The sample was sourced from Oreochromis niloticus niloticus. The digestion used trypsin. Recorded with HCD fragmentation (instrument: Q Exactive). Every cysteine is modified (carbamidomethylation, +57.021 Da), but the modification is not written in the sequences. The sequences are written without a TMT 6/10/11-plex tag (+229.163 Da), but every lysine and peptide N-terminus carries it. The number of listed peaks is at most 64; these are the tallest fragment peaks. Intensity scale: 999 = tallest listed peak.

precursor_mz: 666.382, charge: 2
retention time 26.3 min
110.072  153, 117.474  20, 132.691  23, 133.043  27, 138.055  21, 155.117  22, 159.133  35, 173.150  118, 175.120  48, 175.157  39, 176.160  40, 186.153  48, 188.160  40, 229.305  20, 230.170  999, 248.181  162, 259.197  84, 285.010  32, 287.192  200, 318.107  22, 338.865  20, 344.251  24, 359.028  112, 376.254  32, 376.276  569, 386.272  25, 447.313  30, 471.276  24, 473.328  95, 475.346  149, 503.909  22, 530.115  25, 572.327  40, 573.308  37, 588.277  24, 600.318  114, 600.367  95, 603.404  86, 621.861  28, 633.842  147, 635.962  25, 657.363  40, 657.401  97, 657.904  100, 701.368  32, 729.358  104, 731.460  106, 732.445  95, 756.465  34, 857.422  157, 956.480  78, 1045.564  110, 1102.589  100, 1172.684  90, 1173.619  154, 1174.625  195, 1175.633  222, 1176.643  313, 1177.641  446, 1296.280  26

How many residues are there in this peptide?
8 residues.

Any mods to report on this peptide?
Modifications to report: none.

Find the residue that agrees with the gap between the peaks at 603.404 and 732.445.
Delta = 129.041; match: glutamate (E) (residue mass 129.043).

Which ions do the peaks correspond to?
y1+: 376.276
y2+: 475.346
y3+: 603.404
y4+: 732.445
y7+: 1045.564
b1+: 287.192
b3+: 471.276
b4+: 600.318
b5+: 729.358
b6+: 857.422
b7+: 956.480
a1+: 259.197
a4+: 572.327
a5+: 701.368
whole tag: 230.170

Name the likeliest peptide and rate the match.
GPSEEQVK, very high

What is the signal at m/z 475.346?
That peak, m/z 475.346, is y2+: the last 2 residues (VK), charge 1+.